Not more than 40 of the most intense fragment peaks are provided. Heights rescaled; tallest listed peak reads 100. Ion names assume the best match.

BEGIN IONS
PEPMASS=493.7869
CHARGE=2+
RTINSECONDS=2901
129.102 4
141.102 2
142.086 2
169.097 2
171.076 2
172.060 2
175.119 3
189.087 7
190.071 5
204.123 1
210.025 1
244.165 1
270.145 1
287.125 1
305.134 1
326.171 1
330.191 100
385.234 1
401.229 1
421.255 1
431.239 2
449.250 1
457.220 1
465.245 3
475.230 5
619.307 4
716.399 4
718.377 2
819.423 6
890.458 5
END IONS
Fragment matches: y1-H2O at 129.102, y6 at 716.399, y2 at 244.165
ID: AAKPIDFPK, high
Modified residues: none | Elemental formula: C47H75N11O12 | Calculated mass: 985.5597 Da | Precursor error: -0.4 ppm | Matched intensity: 6% | Protein: Probable N-acetyltransferase Rv2775 (Rv2775, O33317) | Position in protein: 10-18 | Observed mass: 985.559 Da | Residues whose order the peaks leave open: A1-K3, P4-F7, P8-K9

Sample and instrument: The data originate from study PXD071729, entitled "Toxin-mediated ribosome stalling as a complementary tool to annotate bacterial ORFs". organism=Mycobacterium tuberculosis H37Rv. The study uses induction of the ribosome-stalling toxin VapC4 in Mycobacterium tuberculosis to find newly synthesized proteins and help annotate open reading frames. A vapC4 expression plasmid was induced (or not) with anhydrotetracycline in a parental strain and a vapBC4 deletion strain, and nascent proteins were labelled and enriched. Proteins were subjected to digestion with trypsin. The instrument used was Orbitrap Eclipse.